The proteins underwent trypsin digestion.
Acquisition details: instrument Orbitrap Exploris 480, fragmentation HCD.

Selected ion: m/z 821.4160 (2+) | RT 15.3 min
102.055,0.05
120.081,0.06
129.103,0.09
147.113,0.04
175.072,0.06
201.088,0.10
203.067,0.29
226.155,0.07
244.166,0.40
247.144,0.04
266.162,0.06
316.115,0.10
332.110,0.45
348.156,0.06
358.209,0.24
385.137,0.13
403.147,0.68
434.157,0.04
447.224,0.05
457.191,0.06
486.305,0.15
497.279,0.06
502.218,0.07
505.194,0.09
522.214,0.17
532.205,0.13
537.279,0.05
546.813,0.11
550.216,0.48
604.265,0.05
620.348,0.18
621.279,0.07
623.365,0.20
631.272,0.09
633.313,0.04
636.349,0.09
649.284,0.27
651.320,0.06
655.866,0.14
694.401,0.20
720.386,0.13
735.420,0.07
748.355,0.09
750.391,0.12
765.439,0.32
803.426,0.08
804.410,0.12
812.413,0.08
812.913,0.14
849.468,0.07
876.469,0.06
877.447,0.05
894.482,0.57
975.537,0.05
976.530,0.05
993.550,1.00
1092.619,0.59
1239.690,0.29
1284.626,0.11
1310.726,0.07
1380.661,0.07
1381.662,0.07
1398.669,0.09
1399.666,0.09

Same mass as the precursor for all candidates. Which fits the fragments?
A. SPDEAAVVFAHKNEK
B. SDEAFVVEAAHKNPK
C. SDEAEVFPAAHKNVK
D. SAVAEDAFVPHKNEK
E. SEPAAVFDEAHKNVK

B = SDEAFVVEAAHKNPK. Matches (b and y ions) = 2 for A, 25 for B, 10 for C, 2 for D and 2 for E.

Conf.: 99%
Marked peaks: y1 at 147.113 | y2 at 244.166 | y3 at 358.209 | y4 at 486.305 | y5 at 623.365 | y6 at 694.401 | y7 at 765.439 | y8 at 894.482 | y9 at 993.550 | y9^2+ at 497.279 | y10 at 1092.619 | y10^2+ at 546.813 | y11 at 1239.690 | y11^2+ at 620.348 | y12 at 1310.726 | y12^2+ at 655.866 | y13^2+ at 720.386 | b2 at 203.067 | b3 at 332.110 | b4 at 403.147 | b5 at 550.216 | b6 at 649.284 | b7 at 748.355 | b12 at 1284.626 | b13 at 1398.669 | y1-H2O at 129.103 | y2-H2O at 226.155 | y8-H2O at 876.469 | y8-NH3 at 877.447 | y9-H2O at 975.537 | y9-NH3 at 976.530 | b4-H2O at 385.137 | b5-H2O at 532.205 | b6-H2O at 631.272 | b13-H2O at 1380.661 | a2 at 175.072 | precursor-H2O^2+ at 812.413 | EA internal at 201.088 | FV internal at 247.144 | HK internal at 266.162 | DEA internal at 316.115 | EAF internal at 348.156 | EAFV internal at 447.224 | imm(E) at 102.055 | imm(F) at 120.081 | precursor-H2O^2+ isotope at 812.913 | b13-H2O isotope at 1381.662 | b13 isotope at 1399.666